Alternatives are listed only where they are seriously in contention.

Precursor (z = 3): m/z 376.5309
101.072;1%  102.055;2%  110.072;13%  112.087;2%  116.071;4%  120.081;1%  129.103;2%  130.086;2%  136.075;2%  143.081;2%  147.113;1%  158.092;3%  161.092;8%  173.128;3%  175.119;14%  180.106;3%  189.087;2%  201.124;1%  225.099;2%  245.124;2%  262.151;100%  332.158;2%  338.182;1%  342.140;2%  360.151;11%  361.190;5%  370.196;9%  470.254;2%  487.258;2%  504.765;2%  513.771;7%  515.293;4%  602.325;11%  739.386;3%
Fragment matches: y2 = 262.151 | y1 = 175.119 | imm H = 110.072 | y6 = 602.325 | y7^2 = 370.196 | a2 = 161.092 | y10^2 = 513.771 | y7-18^2 = 361.190 | y5 = 515.293 | y1-17 = 158.092 | int(SL-28) = 173.128 | y3^2 = 180.106 | y7 = 739.386 | imm R-17 = 112.087 | b2 = 189.087 | int(HS) = 225.099 | y2-17 = 245.124 | y9^2 = 470.254 | y10-18^2 = 504.765 | int(SL) = 201.124 | int(SLH) = 338.182
Peptide matches:
#1 TSSLHSGVPSR (0.99)
Mods: none | Elemental formula: C46H78N16O17 | Share of listed intensity explained: 85% | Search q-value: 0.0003 | Precursor neutral mass: 1126.571 Da | Peptide ends: one end was not made by the enzyme

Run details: Taxonomy: Mus musculus. Conditions of this sample: material: brain. Digested with trypsin. These spectra were measured on Q Exactive.